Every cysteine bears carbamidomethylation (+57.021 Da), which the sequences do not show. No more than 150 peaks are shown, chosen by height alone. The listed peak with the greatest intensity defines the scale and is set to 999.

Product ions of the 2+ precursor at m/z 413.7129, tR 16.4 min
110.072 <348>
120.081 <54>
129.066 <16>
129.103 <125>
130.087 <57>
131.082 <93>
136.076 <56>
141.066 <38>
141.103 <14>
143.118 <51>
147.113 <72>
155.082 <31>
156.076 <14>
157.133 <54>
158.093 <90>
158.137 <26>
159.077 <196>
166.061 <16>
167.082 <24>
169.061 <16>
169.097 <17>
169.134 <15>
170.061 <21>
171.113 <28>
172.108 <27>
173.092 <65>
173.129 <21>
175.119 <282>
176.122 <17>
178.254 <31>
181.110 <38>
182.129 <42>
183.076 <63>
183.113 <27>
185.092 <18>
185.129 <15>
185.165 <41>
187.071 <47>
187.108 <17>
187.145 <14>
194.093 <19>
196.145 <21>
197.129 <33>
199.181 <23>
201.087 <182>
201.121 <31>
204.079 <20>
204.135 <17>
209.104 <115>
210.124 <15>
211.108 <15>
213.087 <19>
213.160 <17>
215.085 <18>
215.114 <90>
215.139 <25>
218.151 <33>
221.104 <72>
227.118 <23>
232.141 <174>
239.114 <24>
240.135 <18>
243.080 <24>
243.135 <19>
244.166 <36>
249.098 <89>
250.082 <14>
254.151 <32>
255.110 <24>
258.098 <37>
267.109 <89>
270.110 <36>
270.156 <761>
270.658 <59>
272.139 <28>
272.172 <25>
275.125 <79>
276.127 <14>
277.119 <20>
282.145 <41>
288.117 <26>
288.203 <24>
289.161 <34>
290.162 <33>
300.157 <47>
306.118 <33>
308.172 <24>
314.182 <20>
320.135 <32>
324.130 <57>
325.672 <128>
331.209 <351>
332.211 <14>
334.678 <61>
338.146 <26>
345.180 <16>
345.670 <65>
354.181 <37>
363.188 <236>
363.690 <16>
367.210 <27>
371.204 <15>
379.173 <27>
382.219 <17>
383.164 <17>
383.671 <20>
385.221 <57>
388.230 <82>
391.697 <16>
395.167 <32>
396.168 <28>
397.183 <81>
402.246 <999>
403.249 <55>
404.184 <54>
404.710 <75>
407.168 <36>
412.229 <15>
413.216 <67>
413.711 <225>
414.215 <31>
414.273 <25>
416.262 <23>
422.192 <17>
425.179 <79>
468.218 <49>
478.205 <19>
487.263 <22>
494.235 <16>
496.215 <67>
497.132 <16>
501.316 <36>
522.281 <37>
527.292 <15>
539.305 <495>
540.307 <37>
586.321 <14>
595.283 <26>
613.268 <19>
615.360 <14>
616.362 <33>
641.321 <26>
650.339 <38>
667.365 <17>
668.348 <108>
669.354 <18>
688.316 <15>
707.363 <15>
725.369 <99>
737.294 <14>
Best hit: TGEHAVGR
How sure: almost certain
Molecular formula: C33H55N13O12 | Monoisotopic mass: 825.4093 Da | Precursor error: +2.3 ppm | Neutral mass: 825.411 Da | Order not shown by the fragments: none
Fragment matches: y4 (402.246); y5^2 (270.156); y5 (539.305); y3 (331.209); imm(H) (110.072); y1 (175.119); y7^2 (363.188); prec^2 (413.711); b2 (159.077); y2 (232.141); y6-H2O^2 (325.672); internal HA (209.104); y6 (668.348); y7 (725.369); a2 (131.082); y1-NH3 (158.093); y2-NH3 (215.114); internal EH-H2O (249.098); internal EH (267.109); a4 (397.183); b4 (425.179); prec-H2O^2 (404.710); b5 (496.215); y6^2 (334.678); y5^2 isotope (270.658); internal GEH (324.130); y4-NH3 (385.221); y4 isotope (403.249); internal AV-CO (143.118); a5 (468.218); internal GE (187.071); b2-H2O (141.066); y6-H2O (650.339); internal HA-CO (181.110); y5-NH3 (522.281); y5 isotope (540.307); y7-H2O^2 (354.181); b3-H2O (270.110); b4-H2O (407.168); internal GEH-H2O (306.118); internal GEHA (395.167); internal EHA-H2O (320.135); prec^2 isotope (414.215); internal AV (171.113); b3 (288.117); internal EHA (338.146); b6 (595.283); internal EH-CO (239.114); internal HAV (308.172); y3-NH3 (314.182); b5-H2O (478.205); y6 isotope (669.354); y1 isotope (176.122); internal GE-H2O (169.061); y7^2 isotope (363.690); y7-H2O (707.363); y3 isotope (332.211)

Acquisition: This one is from Moorella thermoacetica ATCC 39073. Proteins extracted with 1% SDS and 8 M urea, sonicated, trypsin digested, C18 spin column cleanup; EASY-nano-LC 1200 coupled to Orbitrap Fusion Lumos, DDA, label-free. Experimental condition: strain: ATCC 39073. Proteins were proteolysed with trypsin. Recorded with HCD fragmentation (instrument: Orbitrap Fusion Lumos).